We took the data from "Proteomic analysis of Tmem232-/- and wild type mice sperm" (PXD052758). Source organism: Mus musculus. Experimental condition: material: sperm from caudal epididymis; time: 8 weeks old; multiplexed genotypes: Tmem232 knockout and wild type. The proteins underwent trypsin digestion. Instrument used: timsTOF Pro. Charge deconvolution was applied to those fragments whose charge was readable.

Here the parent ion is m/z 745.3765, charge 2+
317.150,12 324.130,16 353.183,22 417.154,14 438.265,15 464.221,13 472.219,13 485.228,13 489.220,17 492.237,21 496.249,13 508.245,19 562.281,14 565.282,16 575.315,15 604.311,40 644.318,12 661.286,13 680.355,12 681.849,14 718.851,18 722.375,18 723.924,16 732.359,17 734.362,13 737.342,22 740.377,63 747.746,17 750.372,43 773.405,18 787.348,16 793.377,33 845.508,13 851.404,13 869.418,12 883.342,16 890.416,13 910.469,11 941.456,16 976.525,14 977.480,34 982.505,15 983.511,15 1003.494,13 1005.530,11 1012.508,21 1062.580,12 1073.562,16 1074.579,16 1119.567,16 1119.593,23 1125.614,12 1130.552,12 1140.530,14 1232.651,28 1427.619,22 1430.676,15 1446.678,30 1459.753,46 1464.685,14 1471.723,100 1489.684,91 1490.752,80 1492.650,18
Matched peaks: 496.249 y3, 740.377 y5, 869.418 y6, 982.505 y7, 1119.567 y8, 1232.651 y9, 508.245 b4, 750.372 b6, 851.404 y6-H2O, 353.183 b3-H2O, 604.311 b5-NH3, 732.359 b6-H2O, 977.480 b8-NH3, 1140.530 b9-NH3, 983.511 y7 iso1
Best match: QELHLEPFYWK [secure, 99%]
Mods: none
Calculated mass: 1488.7402 Da
Error: -1.1 ppm
Bond coverage: 6 of 10
Protein: Laminin subunit alpha-2 (Lama2, Q60675)
Protein positions: 1222-1232
Species: Mus musculus
Precursor neutral mass: 1488.738 Da
Residues whose order the peaks leave open: Q1-E2, P7-F8, Y9-K11